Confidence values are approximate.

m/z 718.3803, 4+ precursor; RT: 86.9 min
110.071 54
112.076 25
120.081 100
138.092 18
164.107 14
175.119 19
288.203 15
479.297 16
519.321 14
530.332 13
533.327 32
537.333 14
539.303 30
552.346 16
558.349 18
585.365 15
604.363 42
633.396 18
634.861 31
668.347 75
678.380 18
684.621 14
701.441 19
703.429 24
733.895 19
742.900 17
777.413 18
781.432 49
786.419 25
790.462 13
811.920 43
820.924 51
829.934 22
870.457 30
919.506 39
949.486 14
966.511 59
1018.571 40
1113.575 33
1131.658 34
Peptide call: (tmtpro)-LDAVSEVLHSESSVFGQIENHLR (0.99)
PTMs: a TMTpro tag on the N-terminus
Elemental formula: C119[13C]7H201N33[15N]2O41
Calculated mass: 2869.4895 Da
Matched intensity: 78%
Bonds covered: 19 of 22
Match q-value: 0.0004
Identified fragments:
imm H 110.071
imm F 120.081
y1 175.119
y2 288.203
b2 533.327
y4 539.303
b3 604.363
b9^2 634.861
y5 668.347
b10^2 678.380
b4 703.429
b11-H2O^2 733.895
b11^2 742.900
b12-H2O^2 777.413
y6 781.432
b12^2 786.419
b5 790.462
b13-H2O^2 820.924
b13^2 829.934
b14-H2O^2 870.457
b6 919.506
y8-NH3 949.486
y8 966.511
b7 1018.571
y9 1113.575
b8 1131.658

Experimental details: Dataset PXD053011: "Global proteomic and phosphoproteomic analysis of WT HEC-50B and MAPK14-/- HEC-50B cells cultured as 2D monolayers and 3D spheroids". The sample is from Homo sapiens. The protease used was trypsin. Fragment spectra were generated by HCD and measured on Orbitrap Exploris 480.